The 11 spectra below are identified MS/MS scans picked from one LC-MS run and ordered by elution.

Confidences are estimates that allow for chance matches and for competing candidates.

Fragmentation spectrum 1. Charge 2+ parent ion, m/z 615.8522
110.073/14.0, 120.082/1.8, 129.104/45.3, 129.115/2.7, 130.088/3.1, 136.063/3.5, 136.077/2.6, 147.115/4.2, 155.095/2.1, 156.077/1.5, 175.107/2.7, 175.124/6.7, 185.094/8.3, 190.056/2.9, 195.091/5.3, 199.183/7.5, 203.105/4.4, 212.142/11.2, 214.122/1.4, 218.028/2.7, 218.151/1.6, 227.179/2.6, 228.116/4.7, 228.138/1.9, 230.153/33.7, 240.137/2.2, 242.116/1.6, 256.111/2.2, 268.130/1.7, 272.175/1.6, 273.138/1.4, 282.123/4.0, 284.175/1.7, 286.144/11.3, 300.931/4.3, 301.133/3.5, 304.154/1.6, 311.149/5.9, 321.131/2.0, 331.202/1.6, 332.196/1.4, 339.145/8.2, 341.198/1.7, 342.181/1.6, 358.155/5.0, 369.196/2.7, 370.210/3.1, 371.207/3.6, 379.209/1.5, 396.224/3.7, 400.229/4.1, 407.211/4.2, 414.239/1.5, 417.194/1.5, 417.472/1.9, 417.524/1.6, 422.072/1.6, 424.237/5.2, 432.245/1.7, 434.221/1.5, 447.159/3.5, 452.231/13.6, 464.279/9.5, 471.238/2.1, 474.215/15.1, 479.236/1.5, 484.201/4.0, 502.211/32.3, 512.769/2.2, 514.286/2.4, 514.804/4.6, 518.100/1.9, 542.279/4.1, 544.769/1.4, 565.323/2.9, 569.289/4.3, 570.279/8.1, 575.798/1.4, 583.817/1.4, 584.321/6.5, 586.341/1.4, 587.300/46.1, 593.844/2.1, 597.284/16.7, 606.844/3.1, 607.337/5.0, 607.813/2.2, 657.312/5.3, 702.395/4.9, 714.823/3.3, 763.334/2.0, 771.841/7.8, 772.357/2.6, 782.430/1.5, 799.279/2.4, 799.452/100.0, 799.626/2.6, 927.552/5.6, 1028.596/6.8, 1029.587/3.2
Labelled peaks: 175.124: y1 +R; 702.395: y6; 799.452: y7 +P; 400.229: y7++; 927.552: y8 +K; 464.279: y8++; 1028.596: y9 +T; 514.804: y9++; 565.323: y10++ +T; 203.105: b2 +TT; 304.154: b3 +T; 432.245: b4 +K; 371.207: y3-NH3; 782.430: y7-NH3; 185.094: b2-H2O; 286.144: b3-H2O; 414.239: b4-H2O; 175.107: a2; 606.844: p-H2O++; 607.337: p-NH3++; 331.202: internal TTK; 342.181: internal LNN; 129.115: imm(R)
Putative peptide: TTTKPSLNNVR, 99%
Bond coverage: 6 of 10

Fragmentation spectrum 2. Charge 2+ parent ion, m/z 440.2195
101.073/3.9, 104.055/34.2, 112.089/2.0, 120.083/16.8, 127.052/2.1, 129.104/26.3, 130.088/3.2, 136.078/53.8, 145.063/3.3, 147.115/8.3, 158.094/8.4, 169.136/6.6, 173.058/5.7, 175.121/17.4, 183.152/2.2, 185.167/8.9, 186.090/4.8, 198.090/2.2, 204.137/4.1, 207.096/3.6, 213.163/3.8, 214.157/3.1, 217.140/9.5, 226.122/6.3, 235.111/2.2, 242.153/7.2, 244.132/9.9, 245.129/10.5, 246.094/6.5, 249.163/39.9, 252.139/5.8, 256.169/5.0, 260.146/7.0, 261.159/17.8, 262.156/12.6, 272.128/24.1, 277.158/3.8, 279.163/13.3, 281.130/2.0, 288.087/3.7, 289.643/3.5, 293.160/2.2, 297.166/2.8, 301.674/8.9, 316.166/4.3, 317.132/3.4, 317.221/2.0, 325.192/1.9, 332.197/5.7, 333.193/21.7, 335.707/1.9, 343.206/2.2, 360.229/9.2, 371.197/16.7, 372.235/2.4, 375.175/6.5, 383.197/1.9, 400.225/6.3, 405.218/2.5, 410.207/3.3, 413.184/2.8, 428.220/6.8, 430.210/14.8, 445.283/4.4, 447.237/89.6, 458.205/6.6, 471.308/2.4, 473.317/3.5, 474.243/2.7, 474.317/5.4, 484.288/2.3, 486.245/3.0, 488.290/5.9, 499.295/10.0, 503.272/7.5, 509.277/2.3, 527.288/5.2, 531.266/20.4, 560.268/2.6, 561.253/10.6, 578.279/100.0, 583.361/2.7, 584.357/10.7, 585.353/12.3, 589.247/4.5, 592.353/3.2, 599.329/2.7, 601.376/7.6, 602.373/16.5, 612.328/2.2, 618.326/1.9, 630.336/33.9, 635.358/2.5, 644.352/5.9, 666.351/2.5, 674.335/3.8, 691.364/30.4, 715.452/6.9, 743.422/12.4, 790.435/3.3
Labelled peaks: 147.115: y1 +K; 261.159: y2 +N; 332.197: y3 +A; 445.283: y4 +L; 592.353: y5 +F; 173.058: b2 +DG; 288.087: b3 +D; 129.104: y1-H2O; 130.088: y1-NH3; 244.132: y2-NH3; 145.063: a2; 120.083: imm(F)
Putative peptide: DGDFLANK, 90%
Bond coverage: 6 of 7
Probably co-isolated: YIQIVNK/2 at m/z 439.27, with 277.158: b2; 360.229: y3; 405.218: b3; 473.317: y4; 601.376: y5

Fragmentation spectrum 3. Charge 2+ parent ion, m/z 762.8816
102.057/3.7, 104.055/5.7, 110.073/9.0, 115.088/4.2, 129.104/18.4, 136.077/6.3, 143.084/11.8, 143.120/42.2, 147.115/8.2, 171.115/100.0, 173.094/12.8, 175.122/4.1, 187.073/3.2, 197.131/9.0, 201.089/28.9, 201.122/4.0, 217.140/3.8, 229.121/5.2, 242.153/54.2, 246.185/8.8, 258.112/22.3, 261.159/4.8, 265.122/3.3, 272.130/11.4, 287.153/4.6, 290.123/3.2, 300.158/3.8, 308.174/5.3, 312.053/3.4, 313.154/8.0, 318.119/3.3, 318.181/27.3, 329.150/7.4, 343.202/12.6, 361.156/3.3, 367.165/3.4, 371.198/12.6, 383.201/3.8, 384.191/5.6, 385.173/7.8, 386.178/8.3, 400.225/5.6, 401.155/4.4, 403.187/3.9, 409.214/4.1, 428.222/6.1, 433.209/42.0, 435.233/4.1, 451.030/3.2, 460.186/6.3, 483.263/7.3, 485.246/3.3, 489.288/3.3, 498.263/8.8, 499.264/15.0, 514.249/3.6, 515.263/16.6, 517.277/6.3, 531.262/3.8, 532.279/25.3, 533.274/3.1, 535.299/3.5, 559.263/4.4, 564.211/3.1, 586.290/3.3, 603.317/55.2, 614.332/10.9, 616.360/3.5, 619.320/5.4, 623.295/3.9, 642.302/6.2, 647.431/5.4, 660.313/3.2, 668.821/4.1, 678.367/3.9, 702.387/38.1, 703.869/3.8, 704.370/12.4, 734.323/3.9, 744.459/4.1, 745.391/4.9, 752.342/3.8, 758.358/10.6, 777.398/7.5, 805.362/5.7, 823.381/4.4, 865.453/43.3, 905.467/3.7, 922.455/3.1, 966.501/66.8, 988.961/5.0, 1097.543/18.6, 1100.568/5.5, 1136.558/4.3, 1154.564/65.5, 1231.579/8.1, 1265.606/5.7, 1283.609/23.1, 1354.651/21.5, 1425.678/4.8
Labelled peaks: 147.115: y1 +K; 261.159: y2 +N; 318.181: y3 +G; 433.209: y4 +D; 532.279: y5 +V; 603.317: y6 +A; 702.387: y7 +V; 865.453: y8 +Y; 966.501: y9 +T; 1097.543: y10 +M; 1154.564: y11 +G; 1283.609: y12 +E; 642.302: y12++; 1354.651: y13 +A; 1425.678: y14 +A; 171.115: b2 +VA; 242.153: b3 +A; 371.198: b4 +E; 428.222: b5 +G; 559.263: b6 +M; 660.313: b7 +T; 823.381: b8 +Y; 129.104: y1-H2O; 586.290: y6-NH3; 1136.558: y11-H2O; 1265.606: y12-H2O; 668.821: y13-H2O++; 805.362: b8-H2O; 143.120: a2; 343.202: a4; 400.225: a5; 115.088: internal AA-CO; 143.084: internal AA; 173.094: internal AE-CO; 187.073: internal EG; 201.089: internal AE; 258.112: internal AEG; 265.122: internal TY; 272.130: internal AAE; 290.123: internal GMT; 329.150: internal AAEG; 102.057: imm(E); 104.055: imm(M); 136.077: imm(Y)
Putative peptide: VAAEGMTYVAVDGNK, 99%
Bond coverage: 14 of 14
Taxon: Leuconostoc gasicomitatum

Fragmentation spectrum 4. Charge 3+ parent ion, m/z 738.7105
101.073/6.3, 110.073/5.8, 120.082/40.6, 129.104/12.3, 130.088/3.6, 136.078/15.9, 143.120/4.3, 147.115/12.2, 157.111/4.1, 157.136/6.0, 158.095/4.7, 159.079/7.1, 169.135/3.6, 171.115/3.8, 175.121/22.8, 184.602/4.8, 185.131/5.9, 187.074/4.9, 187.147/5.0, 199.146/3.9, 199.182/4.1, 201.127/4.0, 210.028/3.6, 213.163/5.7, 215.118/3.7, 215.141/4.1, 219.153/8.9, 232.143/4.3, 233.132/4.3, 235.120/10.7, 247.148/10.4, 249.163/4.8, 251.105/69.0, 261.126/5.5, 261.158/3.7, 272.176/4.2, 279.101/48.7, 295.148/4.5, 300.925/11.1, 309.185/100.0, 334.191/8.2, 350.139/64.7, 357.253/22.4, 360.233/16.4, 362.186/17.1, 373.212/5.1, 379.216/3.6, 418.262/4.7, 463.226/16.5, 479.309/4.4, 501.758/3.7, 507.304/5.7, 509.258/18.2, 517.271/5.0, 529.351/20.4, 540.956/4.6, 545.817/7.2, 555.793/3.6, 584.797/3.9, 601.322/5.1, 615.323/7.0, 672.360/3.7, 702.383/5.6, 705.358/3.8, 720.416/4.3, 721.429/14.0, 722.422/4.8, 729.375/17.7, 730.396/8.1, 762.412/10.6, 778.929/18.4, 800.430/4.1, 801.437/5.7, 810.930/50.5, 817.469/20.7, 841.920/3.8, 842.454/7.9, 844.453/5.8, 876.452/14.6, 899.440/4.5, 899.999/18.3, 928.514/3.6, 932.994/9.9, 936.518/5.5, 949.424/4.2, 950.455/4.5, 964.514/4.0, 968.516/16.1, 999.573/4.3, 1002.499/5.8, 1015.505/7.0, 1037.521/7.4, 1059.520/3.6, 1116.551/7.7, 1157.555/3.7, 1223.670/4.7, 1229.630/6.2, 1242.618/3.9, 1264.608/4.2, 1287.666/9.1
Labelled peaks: 147.115: y1 +K; 357.253: y3 +PL; 1037.521: y8; 1287.666: y10 +HI; 810.930: y13++ +PHV; 876.452: y14++ +M; 932.994: y15++ +L; 968.516: y16++ +A; 279.101: b2 +DY; 350.139: b3 +A; 463.226: b4 +L; 129.104: y1-H2O; 130.088: y1-NH3; 1223.670: y10-CH4SO; 778.929: y13-CH4SO++; 844.453: y14-CH4SO++; 936.518: y16-CH4SO++; 251.105: a2; 334.191: internal PHV; 101.073: imm(Q); 110.073: imm(H); 136.078: imm(Y)
Putative peptide: DYALMPHVHINM[Oxidation]YQQPLK, 90%
Bond coverage: 8 of 17

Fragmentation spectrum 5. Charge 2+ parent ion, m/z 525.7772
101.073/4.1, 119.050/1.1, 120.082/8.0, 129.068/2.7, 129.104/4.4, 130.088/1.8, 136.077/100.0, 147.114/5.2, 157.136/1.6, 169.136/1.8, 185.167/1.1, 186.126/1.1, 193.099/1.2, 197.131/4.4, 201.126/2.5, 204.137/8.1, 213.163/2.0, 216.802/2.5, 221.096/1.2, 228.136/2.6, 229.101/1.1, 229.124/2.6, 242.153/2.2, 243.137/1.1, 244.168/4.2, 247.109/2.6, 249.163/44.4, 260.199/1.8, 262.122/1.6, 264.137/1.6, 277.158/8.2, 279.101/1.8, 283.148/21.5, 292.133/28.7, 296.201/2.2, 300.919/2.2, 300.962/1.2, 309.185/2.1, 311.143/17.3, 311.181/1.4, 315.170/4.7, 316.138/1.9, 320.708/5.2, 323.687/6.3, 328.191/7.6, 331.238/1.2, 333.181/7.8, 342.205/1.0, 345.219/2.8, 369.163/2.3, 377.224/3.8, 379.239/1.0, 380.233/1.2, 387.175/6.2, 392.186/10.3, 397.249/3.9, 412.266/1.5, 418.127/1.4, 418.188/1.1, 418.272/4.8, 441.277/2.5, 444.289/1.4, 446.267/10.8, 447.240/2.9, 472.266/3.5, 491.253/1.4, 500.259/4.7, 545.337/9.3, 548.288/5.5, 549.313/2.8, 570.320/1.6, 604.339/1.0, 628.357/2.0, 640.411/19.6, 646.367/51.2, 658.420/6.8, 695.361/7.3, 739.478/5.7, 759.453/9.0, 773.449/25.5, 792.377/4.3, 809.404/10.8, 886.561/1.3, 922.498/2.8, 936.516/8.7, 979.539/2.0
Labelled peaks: 147.114: y1 +K; 447.240: y3 +NW; 548.288: y4 +T; 695.361: y5 +F; 809.404: y6 +N; 922.498: y7 +I; 129.068: b2 +GA; 242.153: b3 +I; 129.104: y1-H2O; 130.088: y1-NH3; 792.377: y6-NH3; 101.073: a2; 120.082: imm(F)
Putative peptide: GAINFTNWK, 90%
Bond coverage: 6 of 8
Taxon: Leuconostoc gelidum
Probably co-isolated: LYDIVLEGK/2 at m/z 525.30, with 204.137: y2; 277.158: b2; 333.181: y3; 392.186: b3; 446.267: y4; 545.337: y5; 604.339: b5; 658.420: y6; 773.449: y7; 936.516: y8

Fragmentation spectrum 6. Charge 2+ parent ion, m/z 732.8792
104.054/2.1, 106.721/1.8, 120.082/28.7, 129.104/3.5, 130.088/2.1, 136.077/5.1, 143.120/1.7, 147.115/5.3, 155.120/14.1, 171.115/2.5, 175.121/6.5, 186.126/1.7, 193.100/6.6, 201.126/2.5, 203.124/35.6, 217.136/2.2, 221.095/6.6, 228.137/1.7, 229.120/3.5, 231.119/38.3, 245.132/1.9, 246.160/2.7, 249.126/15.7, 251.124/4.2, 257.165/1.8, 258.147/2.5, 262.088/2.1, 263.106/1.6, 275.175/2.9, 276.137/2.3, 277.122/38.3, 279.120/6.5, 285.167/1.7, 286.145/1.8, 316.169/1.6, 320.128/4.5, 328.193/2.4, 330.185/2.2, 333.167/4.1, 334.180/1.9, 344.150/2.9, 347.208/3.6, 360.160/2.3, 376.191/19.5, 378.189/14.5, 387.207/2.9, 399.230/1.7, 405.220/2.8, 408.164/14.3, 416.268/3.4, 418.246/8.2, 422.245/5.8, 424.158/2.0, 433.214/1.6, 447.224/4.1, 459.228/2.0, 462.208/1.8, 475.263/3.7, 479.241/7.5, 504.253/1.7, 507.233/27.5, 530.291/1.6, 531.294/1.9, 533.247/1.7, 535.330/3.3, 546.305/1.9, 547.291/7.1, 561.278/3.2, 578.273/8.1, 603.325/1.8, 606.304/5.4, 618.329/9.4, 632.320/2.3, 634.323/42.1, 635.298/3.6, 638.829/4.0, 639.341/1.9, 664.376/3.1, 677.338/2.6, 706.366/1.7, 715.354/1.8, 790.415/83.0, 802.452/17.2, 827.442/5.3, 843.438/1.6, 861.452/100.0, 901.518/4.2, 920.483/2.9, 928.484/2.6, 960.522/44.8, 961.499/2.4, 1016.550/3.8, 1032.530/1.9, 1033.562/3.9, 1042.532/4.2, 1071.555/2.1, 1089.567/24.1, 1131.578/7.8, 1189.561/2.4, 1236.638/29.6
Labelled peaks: 175.121: y1 +R; 416.268: y3 +IQ; 531.294: y4 +D; 618.329: y5 +S; 802.452: y7 +AI; 901.518: y8 +V; 1016.550: y9 +D; 1131.578: y10 +D; 221.095: b2 +GY; 334.180: b3 +I; 316.169: b3-H2O; 193.100: a2; 136.077: imm(Y)
Putative peptide: GYIDDVAISDIQR, 90%
Bond coverage: 9 of 12
Probably co-isolated: VMFEVAGVSEATAR/2 at m/z 733.88, with 231.119: b2; 246.160: y2; 347.208: y3; 378.189: b3; 418.246: y4; 507.233: b4; 547.291: y5; 606.304: b5; 634.323: y6; 677.338: b6; 790.415: y8; 861.452: y9; 960.522: y10; 1089.567: y11; 1236.638: y12

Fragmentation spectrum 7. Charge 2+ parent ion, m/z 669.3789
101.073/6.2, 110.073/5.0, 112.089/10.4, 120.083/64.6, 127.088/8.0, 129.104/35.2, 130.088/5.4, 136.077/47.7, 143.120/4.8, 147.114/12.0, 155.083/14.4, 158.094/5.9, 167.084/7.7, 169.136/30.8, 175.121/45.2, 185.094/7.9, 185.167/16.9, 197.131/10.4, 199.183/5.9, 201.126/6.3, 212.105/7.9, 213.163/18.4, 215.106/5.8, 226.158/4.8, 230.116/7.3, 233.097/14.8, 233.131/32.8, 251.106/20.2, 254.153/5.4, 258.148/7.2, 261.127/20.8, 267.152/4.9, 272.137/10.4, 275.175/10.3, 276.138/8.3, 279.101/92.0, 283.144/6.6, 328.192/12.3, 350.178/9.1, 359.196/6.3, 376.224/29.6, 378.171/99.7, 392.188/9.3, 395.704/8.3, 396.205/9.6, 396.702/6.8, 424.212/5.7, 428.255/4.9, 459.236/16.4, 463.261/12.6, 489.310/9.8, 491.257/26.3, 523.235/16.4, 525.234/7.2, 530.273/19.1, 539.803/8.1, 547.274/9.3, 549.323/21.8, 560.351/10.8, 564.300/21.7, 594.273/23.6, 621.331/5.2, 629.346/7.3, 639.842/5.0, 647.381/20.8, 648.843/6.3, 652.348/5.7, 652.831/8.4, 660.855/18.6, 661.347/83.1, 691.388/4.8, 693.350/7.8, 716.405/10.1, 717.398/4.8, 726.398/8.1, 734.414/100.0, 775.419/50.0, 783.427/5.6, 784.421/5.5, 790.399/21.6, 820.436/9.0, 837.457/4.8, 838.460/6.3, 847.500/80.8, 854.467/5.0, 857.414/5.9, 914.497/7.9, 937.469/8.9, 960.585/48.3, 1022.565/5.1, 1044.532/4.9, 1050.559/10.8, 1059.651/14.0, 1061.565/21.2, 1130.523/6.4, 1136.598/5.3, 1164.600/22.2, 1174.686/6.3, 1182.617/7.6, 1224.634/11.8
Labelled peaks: 147.114: y1 +K; 275.175: y2 +Q; 376.224: y3 +T; 489.310: y4 +L; 560.351: y5 +A; 647.381: y6 +S; 734.414: y7 +S; 847.500: y8 +I; 960.585: y9 +L; 1059.651: y10 +V; 1174.686: y11 +D; 279.101: b2 +YD; 378.171: b3 +V; 491.257: b4 +L; 129.104: y1-H2O; 130.088: y1-NH3; 258.148: y2-NH3; 359.196: y3-NH3; 716.405: y7-H2O; 251.106: a2; 350.178: a3; 463.261: a4; 185.167: internal VL-CO; 201.126: internal IS; 212.105: internal TQ-H2O; 213.163: internal VL; 215.106: internal DV; 230.116: internal TQ; 328.192: internal DVL; 101.073: imm(Q); 136.077: imm(Y)
Putative peptide: YDVLISSALTQK, 99%
Bond coverage: 11 of 11

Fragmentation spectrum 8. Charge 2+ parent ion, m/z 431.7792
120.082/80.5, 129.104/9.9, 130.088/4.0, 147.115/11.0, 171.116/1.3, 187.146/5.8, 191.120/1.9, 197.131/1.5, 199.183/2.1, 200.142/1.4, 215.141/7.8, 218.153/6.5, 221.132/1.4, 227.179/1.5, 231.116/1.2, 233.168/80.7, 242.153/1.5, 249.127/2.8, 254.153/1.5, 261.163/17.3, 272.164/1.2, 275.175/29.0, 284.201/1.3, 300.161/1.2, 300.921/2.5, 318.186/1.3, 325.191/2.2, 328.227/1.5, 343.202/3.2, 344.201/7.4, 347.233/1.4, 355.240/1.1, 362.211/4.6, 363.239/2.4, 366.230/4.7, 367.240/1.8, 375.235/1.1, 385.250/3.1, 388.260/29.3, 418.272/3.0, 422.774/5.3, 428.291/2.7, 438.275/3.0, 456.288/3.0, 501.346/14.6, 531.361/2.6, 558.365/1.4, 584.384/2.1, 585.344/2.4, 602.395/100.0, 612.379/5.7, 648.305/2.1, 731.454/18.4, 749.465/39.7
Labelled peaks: 147.115: y1 +K; 218.153: y2 +A; 275.175: y3 +G; 388.260: y4 +L; 501.346: y5 +L; 602.395: y6 +T; 749.465: y7 +F; 375.235: y7++; 261.163: b2 +LF; 362.211: b3 +T; 129.104: y1-H2O; 130.088: y1-NH3; 200.142: y2-H2O; 584.384: y6-H2O; 731.454: y7-H2O; 366.230: y7-H2O++; 344.201: b3-H2O; 233.168: a2; 422.774: p-H2O++; 171.116: internal LG; 187.146: internal TL-CO; 197.131: internal TL-H2O; 199.183: internal LL-CO; 215.141: internal TL; 221.132: internal FT-CO; 227.179: internal LL; 231.116: internal FT-H2O; 242.153: internal LGA; 249.127: internal FT; 284.201: internal LLG; 328.227: internal TLL; 355.240: internal LLGA; 385.250: internal TLLG; 120.082: imm(F)
Putative peptide: LFTLLGAK, 99%
Bond coverage: 7 of 7
Taxon: Leuconostoc gelidum

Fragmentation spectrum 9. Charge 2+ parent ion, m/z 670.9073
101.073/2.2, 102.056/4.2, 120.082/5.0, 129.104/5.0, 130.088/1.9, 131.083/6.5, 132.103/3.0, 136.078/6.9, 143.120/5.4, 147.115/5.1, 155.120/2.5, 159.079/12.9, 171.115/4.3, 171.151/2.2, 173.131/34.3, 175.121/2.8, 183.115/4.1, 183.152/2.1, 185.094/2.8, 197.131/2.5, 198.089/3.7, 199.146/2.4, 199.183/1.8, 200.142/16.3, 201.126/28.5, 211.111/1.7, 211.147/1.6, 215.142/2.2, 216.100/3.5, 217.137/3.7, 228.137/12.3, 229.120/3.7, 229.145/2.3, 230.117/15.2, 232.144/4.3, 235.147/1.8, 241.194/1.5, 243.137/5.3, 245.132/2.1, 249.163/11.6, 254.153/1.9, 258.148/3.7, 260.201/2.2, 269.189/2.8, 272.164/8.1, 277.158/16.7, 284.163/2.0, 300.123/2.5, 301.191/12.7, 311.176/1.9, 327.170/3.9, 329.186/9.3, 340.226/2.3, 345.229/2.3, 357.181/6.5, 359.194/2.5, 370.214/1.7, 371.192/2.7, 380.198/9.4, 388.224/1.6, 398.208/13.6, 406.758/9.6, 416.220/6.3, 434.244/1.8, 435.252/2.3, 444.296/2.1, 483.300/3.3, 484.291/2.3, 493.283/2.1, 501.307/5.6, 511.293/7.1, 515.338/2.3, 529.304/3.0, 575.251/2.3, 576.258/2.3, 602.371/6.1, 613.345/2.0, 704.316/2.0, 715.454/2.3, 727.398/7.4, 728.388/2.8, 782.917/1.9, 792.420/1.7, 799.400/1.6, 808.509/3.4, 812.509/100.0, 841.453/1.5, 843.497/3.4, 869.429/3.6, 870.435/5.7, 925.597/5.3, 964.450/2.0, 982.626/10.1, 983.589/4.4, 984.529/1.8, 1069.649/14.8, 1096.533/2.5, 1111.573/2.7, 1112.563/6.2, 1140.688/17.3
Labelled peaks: 175.121: y1 +R; 232.144: y2 +G; 345.229: y3 +I; 444.296: y4 +V; 515.338: y5 +A; 602.371: y6 +S; 715.454: y7 +L; 812.509: y8 +P; 406.758: y8++; 925.597: y9 +L; 982.626: y10 +G; 1069.649: y11 +S; 1140.688: y12 +A; 201.126: b2 +SI; 272.164: b3 +A; 359.194: b4 +S; 416.220: b5 +G; 529.304: b6 +L; 483.300: y10-NH3++; 183.115: b2-H2O; 254.153: b3-H2O; 398.208: b5-H2O; 511.293: b6-H2O; 173.131: a2; 388.224: a5; 501.307: a6; 131.083: internal AS-CO; 143.120: internal GL-CO; 159.079: internal AS; 171.115: internal GL; 183.152: internal LP-CO; 198.089: internal ASG-H2O; 211.147: internal LP; 216.100: internal ASG; 258.148: internal SGL; 329.186: internal IASG
Putative peptide: SIASGLPLSAVIGR, 99%
Bond coverage: 12 of 13

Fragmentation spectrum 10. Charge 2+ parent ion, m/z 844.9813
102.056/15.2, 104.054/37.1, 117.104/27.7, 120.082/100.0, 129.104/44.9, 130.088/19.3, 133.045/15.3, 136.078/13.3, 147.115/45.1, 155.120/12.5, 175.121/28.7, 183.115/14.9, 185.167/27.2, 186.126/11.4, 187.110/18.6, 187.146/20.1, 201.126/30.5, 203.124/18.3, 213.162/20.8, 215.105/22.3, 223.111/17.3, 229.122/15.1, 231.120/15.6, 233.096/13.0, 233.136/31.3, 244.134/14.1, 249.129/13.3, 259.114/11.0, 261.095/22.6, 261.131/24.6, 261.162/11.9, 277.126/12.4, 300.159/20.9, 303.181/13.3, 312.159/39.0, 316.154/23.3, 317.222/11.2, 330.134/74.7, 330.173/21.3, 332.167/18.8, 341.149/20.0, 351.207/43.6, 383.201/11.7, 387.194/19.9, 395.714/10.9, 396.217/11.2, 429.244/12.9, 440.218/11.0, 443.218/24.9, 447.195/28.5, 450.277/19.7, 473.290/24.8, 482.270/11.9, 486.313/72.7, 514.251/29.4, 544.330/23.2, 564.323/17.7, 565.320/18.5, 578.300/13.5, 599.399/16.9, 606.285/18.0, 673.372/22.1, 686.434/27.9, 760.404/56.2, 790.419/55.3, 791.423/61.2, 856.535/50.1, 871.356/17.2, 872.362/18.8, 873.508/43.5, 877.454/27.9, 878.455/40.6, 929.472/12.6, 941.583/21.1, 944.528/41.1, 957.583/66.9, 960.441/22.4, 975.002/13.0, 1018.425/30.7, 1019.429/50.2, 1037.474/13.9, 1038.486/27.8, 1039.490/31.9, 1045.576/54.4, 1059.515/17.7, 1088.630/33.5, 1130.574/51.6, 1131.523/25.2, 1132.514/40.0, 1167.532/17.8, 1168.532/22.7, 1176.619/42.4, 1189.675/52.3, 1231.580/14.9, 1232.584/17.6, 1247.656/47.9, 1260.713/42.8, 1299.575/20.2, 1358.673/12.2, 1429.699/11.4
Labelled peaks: 175.121: y1 +R; 486.313: y4 +PTL; 599.399: y5 +I; 686.434: y6 +S; 856.535: y8 +GL; 957.583: y9 +T; 1088.630: y10 +M; 1189.675: y11 +T; 1260.713: y12 +A; 201.126: b2 +IS; 330.173: b3 +E; 429.244: b4 +V; 183.115: b2-H2O; 312.159: b3-H2O; 482.270: b5-H2O; 102.056: imm(E); 104.054: imm(M)
Putative peptide: ISEVATMTGLSIPTLR, 99%
Bond coverage: 11 of 15
Taxon: Leuconostoc gasicomitatum
Probably co-isolated: DVDIAMTALSEAGIQR/2 at m/z 845.44, with 215.105: b2; 303.181: y2; 330.134: b3; 443.218: b4; 473.290: y4; 544.330: y5; 673.372: y6; 760.404: y7; 944.528: y9; 1045.576: y10; 1176.619: y11; 1247.656: y12

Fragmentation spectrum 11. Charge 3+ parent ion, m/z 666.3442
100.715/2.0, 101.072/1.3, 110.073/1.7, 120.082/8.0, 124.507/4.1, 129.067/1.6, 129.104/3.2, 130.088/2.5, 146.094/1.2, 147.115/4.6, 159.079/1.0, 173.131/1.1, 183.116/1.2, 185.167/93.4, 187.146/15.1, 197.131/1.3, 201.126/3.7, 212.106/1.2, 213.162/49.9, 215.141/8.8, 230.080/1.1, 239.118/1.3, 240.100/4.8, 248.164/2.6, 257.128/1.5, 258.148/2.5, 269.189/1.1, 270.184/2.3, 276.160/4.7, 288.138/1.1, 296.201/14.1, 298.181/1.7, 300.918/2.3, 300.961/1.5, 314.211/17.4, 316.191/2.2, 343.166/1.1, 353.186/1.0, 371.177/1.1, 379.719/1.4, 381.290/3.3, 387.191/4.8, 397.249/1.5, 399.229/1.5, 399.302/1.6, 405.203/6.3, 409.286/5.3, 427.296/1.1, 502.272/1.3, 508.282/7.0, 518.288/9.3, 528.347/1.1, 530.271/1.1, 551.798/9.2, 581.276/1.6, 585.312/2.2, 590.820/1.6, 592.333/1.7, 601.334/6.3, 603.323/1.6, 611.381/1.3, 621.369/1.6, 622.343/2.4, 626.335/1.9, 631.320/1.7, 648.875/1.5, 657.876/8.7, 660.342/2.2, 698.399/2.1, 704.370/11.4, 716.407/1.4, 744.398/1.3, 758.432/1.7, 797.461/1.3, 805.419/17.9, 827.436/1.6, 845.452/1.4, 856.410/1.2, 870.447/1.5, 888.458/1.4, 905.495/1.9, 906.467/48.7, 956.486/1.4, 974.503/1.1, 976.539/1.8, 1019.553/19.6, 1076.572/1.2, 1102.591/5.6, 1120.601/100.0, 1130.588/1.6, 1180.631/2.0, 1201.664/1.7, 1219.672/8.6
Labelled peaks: 147.115: y1 +K; 248.164: y2 +T; 508.282: y4 +PY; 621.369: y5 +L; 758.432: y6 +H; 379.719: y6++; 905.495: y7 +F; 976.539: y8 +A; 1180.631: y10 +GF; 590.820: y10++; 626.335: y11++ +A; 257.128: b2 +QQ; 129.104: y1-H2O; 130.088: y1-NH3; 239.118: b2-H2O; 240.100: b2-NH3; 353.186: b3-NH3; 581.276: b5-H2O; 856.410: b8-H2O; 101.072: a1; 660.342: p-H2O+++; 110.073: imm(H); 120.082: imm(F)
Putative peptide: QQLNDFAGFAFHLPYTK, 90%
Bond coverage: 10 of 16
Probably co-isolated: IVTLTTWLEEK/2 at m/z 666.88, with 213.162: b2; 276.160: y2; 314.211: b3; 405.203: y3; 427.296: b4; 518.288: y4; 528.347: b5; 704.370: y5; 805.419: y6; 906.467: y7; 1019.553: y8; 1120.601: y9; 1219.672: y10

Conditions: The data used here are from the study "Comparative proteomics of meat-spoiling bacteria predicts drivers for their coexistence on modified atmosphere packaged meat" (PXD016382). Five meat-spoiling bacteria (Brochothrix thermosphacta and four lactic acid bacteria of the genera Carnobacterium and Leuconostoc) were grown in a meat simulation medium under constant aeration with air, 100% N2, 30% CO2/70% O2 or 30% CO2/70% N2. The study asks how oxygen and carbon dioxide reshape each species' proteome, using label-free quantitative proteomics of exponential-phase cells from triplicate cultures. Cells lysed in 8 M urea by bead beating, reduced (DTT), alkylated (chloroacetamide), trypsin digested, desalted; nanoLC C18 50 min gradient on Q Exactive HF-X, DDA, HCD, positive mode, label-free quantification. Sample details: material: bacterial cells; medium: meat simulation medium; time: exponential growth phase. Proteins were digested with trypsin. Peptides were fragmented with HCD and the spectra were recorded on Q Exactive HF-X.